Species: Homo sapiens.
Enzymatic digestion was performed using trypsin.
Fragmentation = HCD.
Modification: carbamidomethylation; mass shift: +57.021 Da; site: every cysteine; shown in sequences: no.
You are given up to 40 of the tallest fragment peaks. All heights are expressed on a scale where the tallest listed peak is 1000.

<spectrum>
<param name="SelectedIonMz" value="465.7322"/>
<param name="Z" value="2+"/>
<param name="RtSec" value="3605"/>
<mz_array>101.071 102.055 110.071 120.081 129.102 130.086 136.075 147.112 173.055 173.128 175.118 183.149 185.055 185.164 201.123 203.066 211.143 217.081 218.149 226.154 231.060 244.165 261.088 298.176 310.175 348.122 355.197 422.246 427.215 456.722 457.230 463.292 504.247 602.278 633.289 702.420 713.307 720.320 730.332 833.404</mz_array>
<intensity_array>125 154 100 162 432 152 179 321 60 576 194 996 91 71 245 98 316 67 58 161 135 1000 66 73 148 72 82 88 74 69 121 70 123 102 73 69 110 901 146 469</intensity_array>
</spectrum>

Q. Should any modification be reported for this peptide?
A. No modifications to list.

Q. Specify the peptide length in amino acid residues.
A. 8 residues.

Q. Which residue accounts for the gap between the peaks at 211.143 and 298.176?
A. Taking the difference yields 87.033, in agreement with serine (S), residue mass 87.032.

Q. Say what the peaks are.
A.
102.06: imm(E)
129.10: y1-H2O
130.09: y1-NH3
147.11: y1
173.13: int(LS-CO)
183.15: a2
201.12: int(LS)
211.14: b2
217.08: int(SE)
226.15: y2-H2O
244.17: y2
261.09: int(EM)
298.18: b3
348.12: int(SEM)
355.20: y3-H2O
427.22: b4
456.72: precursor-H2O^2+
504.25: y4
633.29: y5
720.32: y6
833.40: y7

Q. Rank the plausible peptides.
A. PLSEMEPK
How sure: very strong, 99%
Runners-up: none found

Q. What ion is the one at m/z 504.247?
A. The ion at m/z 504.247 is y4, corresponding to the last 4 residues (MEPK), charge 1+.

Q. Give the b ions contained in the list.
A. b2, b3 and b4.

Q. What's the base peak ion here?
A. Ion y2 is the peak at m/z 244.165: the last 2 residues (PK), charge 1+.